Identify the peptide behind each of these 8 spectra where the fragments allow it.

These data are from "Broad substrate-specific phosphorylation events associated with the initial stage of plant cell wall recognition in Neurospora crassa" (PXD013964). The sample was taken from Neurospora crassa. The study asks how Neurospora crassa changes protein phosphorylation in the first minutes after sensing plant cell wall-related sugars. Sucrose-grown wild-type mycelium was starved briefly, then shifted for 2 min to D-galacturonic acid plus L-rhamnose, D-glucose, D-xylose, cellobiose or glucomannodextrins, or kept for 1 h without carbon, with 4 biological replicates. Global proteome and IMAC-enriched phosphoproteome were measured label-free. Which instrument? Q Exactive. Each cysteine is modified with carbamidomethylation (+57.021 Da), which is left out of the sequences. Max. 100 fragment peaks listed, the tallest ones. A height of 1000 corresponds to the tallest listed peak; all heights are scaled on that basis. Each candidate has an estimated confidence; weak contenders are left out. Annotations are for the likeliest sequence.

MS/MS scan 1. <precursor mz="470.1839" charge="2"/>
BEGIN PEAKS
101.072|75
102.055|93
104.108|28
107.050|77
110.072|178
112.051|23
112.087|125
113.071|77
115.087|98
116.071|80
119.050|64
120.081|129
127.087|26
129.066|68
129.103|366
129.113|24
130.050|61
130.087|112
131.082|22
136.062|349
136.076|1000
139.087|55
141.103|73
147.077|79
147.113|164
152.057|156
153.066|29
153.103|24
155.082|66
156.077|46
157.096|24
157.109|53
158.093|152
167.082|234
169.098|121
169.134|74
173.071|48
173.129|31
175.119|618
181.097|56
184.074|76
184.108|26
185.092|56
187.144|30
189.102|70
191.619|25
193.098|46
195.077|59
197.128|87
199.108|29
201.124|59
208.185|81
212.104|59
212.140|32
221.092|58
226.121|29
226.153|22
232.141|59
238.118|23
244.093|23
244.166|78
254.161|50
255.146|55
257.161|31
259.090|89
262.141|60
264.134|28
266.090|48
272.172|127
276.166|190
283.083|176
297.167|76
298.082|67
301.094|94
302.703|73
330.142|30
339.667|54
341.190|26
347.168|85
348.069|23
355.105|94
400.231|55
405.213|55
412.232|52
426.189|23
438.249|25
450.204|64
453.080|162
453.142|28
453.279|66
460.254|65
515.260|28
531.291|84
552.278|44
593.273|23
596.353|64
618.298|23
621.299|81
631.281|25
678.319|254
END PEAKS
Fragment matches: nothing assigned
Best match: unassigned

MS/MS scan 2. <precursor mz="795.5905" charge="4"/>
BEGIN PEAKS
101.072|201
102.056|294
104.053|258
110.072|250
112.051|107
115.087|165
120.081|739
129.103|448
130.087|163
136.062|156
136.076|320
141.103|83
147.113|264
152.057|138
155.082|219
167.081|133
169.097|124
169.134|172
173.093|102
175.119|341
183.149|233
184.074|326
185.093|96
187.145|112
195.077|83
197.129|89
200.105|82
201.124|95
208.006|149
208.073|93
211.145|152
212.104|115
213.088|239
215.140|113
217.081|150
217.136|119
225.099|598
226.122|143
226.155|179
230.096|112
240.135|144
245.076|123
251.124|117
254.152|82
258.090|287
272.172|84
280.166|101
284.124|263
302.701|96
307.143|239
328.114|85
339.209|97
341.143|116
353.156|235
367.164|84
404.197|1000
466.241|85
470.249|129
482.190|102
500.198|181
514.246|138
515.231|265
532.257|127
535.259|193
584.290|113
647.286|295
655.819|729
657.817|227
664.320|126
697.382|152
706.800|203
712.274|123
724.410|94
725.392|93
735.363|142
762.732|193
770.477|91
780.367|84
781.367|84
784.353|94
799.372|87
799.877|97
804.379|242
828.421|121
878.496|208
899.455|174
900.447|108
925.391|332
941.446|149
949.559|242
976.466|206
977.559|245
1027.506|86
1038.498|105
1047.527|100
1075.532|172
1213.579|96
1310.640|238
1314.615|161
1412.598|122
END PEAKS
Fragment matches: nothing assigned
Best match: none found

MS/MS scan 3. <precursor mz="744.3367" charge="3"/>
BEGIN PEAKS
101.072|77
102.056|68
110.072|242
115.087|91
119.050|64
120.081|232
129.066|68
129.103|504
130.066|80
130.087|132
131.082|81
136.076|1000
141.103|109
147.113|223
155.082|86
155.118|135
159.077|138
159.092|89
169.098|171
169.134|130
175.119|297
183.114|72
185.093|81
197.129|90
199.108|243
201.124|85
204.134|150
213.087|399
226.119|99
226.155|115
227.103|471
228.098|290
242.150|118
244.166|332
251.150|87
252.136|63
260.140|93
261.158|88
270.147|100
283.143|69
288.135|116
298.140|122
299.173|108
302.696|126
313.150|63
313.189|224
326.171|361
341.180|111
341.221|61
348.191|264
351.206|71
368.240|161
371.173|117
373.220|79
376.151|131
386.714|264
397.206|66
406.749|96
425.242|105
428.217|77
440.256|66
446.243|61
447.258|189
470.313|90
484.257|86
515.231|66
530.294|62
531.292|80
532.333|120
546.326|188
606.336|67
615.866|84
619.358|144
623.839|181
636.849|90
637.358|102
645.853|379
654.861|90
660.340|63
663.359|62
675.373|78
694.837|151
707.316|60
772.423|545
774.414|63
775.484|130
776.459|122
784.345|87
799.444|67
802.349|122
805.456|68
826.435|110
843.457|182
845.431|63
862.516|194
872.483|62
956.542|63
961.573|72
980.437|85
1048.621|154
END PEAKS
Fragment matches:
m/z 147.113: y1 +K
m/z 261.158: y2 +N
m/z 131.082: y2^2+
m/z 348.191: y3 +S
m/z 447.258: y4 +V
m/z 546.326: y5 +V
m/z 675.373: y6 +E
m/z 772.423: y7 +P
m/z 386.714: y7^2+
m/z 843.457: y8 +A
m/z 956.542: y9 +L
m/z 288.135: b2 +TW
m/z 129.103: y1-18
m/z 130.087: y1-17
m/z 826.435: y8-17
m/z 371.173: b3-18
m/z 484.257: b4-18
m/z 802.349: b7-98
m/z 260.140: a2
m/z 298.140: internal APE
m/z 326.171: internal PEV
m/z 376.151: internal PDY
m/z 397.206: internal APEV
m/z 425.242: internal PEVV
m/z 102.056: imm. E
m/z 136.076: imm. Y
m/z 159.092: imm. W
Best match: TWTLCGT(ph)PDYLAPEVVSNK (low); else TWT(ph)LCGTPDYLAPEVVSNK (very low); else TWTLCGTPDY(ph)LAPEVVSNK (very low)

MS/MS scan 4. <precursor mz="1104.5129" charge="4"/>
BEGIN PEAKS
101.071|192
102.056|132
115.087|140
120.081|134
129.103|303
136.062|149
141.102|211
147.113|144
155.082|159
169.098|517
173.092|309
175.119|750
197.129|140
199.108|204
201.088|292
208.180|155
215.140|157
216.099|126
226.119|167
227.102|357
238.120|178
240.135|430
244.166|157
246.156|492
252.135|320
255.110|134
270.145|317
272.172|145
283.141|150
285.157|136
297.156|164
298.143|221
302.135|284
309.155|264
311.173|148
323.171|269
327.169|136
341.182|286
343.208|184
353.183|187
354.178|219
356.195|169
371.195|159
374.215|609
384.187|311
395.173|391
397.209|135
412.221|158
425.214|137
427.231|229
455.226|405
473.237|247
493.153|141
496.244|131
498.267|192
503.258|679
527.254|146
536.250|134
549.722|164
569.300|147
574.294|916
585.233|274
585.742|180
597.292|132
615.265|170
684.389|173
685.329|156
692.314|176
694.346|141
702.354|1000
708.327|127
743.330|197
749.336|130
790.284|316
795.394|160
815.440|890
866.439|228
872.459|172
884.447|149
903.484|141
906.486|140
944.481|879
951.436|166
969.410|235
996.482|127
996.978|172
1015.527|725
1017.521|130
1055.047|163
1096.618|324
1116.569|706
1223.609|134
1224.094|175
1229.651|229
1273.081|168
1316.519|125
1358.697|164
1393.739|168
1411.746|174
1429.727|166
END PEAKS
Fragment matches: nothing assigned
Best match: no reliable match

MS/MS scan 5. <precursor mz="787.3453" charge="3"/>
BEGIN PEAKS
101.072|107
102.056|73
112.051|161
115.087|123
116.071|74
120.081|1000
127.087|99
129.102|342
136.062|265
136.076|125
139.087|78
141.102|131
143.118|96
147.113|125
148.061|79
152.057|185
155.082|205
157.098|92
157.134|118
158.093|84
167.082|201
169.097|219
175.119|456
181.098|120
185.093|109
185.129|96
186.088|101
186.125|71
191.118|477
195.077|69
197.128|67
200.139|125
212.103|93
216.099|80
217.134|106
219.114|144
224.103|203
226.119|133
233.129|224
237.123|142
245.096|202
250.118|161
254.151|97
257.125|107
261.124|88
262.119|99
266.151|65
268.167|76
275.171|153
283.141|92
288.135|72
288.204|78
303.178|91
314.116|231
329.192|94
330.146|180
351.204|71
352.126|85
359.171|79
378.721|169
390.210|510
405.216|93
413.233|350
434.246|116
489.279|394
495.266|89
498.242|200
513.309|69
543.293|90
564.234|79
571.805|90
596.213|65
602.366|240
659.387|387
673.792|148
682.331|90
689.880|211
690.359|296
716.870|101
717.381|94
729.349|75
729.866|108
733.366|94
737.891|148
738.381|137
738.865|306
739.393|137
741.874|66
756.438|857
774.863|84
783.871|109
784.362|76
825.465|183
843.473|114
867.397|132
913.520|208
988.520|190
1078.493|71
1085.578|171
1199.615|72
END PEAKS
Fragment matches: nothing assigned
Best match: unassigned

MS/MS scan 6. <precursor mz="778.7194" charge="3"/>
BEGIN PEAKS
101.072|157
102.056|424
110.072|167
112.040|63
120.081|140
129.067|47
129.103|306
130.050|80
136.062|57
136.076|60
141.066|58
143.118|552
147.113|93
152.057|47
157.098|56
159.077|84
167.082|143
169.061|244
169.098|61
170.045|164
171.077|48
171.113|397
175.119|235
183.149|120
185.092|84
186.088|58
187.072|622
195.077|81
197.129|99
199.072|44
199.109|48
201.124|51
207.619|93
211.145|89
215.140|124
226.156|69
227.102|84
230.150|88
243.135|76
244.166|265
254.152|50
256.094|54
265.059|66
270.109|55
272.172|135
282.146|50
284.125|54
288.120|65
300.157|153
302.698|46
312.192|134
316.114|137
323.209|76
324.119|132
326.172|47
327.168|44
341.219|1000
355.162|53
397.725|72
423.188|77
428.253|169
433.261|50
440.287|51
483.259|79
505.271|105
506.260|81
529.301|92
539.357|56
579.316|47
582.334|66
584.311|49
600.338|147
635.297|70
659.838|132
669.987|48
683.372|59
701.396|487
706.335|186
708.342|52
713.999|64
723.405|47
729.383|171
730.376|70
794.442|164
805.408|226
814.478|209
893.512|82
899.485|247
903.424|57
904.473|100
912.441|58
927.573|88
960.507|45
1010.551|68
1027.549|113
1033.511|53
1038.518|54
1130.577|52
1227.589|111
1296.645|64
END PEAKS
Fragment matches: nothing assigned
Best match: unknown

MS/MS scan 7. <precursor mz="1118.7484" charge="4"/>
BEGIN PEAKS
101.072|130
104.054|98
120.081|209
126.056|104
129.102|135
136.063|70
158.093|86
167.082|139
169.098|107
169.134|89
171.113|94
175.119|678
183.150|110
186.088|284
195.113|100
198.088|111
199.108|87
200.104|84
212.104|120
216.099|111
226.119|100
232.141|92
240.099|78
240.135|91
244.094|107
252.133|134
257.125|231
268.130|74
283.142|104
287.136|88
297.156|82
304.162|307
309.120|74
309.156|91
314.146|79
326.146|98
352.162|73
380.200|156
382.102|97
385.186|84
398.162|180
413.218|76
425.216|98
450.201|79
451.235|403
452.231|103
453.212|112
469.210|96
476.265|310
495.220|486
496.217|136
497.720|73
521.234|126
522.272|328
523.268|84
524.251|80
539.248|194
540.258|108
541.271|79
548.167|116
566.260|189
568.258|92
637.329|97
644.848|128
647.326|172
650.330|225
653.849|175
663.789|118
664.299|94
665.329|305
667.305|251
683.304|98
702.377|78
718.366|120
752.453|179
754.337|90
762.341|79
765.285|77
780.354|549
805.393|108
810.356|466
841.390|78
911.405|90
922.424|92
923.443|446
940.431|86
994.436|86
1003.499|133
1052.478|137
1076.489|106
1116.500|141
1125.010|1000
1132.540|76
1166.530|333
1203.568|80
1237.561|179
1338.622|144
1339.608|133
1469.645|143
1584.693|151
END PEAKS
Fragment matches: nothing assigned
Best match: no peptide assigned

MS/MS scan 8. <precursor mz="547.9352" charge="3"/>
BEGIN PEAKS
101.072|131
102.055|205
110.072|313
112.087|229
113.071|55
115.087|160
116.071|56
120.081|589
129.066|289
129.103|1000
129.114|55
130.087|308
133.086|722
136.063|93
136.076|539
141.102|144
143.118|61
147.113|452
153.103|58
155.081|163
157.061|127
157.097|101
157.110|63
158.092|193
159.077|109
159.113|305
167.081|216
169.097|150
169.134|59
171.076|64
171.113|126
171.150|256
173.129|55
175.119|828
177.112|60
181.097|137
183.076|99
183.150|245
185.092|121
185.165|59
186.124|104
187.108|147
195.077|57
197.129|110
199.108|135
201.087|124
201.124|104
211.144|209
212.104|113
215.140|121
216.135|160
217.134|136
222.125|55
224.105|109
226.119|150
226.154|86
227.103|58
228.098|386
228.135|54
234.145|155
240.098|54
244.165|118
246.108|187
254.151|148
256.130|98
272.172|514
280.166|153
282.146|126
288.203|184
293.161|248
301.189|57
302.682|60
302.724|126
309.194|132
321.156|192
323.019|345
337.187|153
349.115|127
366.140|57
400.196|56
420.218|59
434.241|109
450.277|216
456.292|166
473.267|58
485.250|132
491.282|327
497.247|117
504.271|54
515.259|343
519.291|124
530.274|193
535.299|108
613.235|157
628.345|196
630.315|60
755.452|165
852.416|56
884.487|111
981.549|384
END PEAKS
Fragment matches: nothing assigned
Best match: unassigned